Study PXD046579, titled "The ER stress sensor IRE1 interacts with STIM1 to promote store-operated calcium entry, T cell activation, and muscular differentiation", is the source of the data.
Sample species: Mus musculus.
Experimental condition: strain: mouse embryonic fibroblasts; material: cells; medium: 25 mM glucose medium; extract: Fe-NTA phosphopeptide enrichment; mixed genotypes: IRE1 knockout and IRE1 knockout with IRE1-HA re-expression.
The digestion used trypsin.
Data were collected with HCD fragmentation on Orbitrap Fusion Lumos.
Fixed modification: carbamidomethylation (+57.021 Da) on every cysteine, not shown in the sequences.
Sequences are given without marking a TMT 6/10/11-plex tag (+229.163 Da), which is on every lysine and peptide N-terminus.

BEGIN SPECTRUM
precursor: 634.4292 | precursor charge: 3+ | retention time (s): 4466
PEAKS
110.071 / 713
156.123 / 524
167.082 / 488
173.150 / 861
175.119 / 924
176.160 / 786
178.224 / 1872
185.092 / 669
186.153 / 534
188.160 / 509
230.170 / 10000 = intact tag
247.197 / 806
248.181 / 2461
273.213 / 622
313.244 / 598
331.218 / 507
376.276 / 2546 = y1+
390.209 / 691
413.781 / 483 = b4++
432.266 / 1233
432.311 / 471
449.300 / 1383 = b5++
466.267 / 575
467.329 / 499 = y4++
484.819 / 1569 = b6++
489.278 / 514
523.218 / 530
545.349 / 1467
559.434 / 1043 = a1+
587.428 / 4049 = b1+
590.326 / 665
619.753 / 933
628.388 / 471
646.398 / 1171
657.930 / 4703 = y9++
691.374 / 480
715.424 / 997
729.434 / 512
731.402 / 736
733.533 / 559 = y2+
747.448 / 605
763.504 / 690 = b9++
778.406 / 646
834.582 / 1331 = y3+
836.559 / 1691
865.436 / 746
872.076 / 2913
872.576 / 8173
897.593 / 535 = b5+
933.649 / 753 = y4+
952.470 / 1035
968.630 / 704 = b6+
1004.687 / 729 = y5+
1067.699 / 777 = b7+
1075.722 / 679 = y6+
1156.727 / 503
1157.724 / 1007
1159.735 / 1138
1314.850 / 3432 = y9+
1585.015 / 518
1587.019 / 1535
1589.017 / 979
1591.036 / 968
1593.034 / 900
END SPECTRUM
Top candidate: KPAAAAVTKK (prob. 99%)
Formula: C76[13C]16H161N17[15N]4O20
Calculated mass: 1900.2645 Da
Explained intensity: 43%
Backbone bonds with an ion: 7 of 9
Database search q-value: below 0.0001
Order not shown by the fragments: P2-A4